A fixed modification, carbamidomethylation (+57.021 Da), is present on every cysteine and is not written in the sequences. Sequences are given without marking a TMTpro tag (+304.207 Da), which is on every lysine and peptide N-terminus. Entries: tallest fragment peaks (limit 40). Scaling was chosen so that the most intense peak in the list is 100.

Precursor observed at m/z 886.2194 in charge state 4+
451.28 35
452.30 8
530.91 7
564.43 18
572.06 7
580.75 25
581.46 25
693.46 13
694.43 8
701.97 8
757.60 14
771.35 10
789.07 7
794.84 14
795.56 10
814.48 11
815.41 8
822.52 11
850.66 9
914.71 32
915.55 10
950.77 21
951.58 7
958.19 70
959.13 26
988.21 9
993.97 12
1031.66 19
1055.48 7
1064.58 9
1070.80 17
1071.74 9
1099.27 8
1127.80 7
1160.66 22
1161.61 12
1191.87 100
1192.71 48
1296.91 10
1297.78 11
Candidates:
- FEPPREPGWLGEGASPGAGGGAPLQEELK (prob. 0.99)
PTMs: only the fixed ones
Chemical formula: C147[13C]14H247N37[15N]4O48
Theoretical neutral mass: 3540.8498 Da
Intensity explained: 58%
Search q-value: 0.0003
Protein match: Microtubule cross-linking factor 1 (MTCL1, Q9Y4B5)
Residues: 671-699
Species: Homo sapiens
Assignments: 451.28 = y1, 530.91 = b6^2, 564.43 = y2, 693.46 = y3, 701.97 = y11^2, 757.60 = b10^2, 814.48 = y14^2, 822.52 = y4, 850.66 = b12^2, 914.71 = b14^2, 958.19 = b15^2, 988.21 = y27^3, 1070.80 = b18^2, 1099.27 = b19^2, 1127.80 = b20^2, 1160.66 = y7, 1161.61 = y7 13C, 1191.87 = b22^2, 1296.91 = b24^2

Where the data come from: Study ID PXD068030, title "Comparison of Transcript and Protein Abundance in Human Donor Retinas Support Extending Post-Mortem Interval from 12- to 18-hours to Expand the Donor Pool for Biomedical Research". Sample: Homo sapiens. Experimental condition: material: retina (macular punch inferior to fovea); mixed in multiplex: post-mortem interval 12 h and 18 h, 7 donors; fraction: high pH fraction 26% acetonitrile. Digestion: trypsin. These are CID spectra acquired on Orbitrap Eclipse. Expect fragment mass errors of up to 0.5 m/z.